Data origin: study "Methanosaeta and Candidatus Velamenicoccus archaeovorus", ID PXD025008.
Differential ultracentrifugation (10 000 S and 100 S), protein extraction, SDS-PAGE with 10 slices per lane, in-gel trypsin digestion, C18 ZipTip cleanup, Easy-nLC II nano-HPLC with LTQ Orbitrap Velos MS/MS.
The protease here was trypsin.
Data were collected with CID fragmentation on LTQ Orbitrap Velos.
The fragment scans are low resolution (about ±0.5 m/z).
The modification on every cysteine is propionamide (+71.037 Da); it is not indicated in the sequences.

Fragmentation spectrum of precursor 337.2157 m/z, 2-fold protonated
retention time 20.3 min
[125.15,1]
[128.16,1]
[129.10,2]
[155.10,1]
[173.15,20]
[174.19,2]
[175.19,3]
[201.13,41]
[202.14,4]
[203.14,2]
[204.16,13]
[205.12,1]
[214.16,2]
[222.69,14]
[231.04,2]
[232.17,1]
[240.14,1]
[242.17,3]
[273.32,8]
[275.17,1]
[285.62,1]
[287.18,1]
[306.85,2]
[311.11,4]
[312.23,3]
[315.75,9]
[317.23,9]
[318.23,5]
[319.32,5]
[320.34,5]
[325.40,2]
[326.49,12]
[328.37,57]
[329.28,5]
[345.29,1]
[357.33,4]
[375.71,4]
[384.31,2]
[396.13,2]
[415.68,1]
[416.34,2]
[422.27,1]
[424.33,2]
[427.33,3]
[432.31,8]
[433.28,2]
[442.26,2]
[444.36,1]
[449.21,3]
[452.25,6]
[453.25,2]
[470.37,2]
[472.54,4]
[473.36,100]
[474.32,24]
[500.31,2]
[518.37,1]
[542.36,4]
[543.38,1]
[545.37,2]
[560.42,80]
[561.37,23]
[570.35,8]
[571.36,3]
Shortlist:
#1 ISGVLGK, confident, 98%
Formula: C30H56N8O9; Precursor mass error: -0.3 ppm; Share of listed intensity explained: 71%; Backbone bonds with an ion: 5 of 6
Fragment assignments: 473.36 [y5] | 560.42 [y6] | 328.37 [precursor-H2O²⁺] | 201.13 [b2] | 474.32 [y5 isotope] | 561.37 [y6 isotope] | 173.15 [a2] | 204.16 [y2] | 317.23 [y3] | 452.25 [b5-H2O] | 357.33 [b4] | 542.36 [y6-H2O] | 416.34 [y4] | 470.37 [b5] | 453.25 [b5-H2O isotope]